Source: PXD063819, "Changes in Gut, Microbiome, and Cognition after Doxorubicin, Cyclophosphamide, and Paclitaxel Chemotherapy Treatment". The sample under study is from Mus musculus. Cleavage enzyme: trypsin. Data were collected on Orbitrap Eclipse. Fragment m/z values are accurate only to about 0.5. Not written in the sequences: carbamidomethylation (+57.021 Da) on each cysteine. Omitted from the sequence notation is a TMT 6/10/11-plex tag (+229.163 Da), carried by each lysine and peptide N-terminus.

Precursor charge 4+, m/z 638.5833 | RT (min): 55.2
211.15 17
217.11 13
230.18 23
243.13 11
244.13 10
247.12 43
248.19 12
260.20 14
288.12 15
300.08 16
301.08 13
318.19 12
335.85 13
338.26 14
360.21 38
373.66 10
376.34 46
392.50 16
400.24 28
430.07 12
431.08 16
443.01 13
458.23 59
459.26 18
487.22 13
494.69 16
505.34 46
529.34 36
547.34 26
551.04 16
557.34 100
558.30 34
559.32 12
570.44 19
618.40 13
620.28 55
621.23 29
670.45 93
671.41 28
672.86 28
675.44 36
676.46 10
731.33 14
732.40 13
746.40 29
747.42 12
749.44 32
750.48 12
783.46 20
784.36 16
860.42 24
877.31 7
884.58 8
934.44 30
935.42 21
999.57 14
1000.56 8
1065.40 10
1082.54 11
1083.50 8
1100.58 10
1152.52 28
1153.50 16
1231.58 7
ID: GGNVLITDTWISMGQEDEK
Confidence: 0.99
Mass error: -0.0 ppm
Backbone bonds with an ion: 15 of 18
Protein: Ornithine transcarbamylase, mitochondrial (Otc, P11725)
Position in protein: 256-274
Species: Mus musculus
Stretches of unproven order: G1-N3, W10-I11
Peak annotations:
376.34 → y1+
458.23 → b3+
459.26 → b3+ iso1
505.34 → y2+
529.34 → a4+
551.04 → b9++
557.34 → b4+
558.30 → b4+ iso1
620.28 → y3+
621.23 → y3+ iso1
670.45 → b5+
671.41 → b5+ iso1
731.33 → y4-H2O+
749.44 → y4+
750.48 → y4+ iso1
783.46 → b6+
860.42 → y5-NH3+
877.31 → y5+
884.58 → b7+
934.44 → y6+
935.42 → y6+ iso1
999.57 → b8+
1000.56 → b8+ iso1
1065.40 → y7+
1100.58 → b9+
1152.52 → y8+
1153.50 → y8+ iso1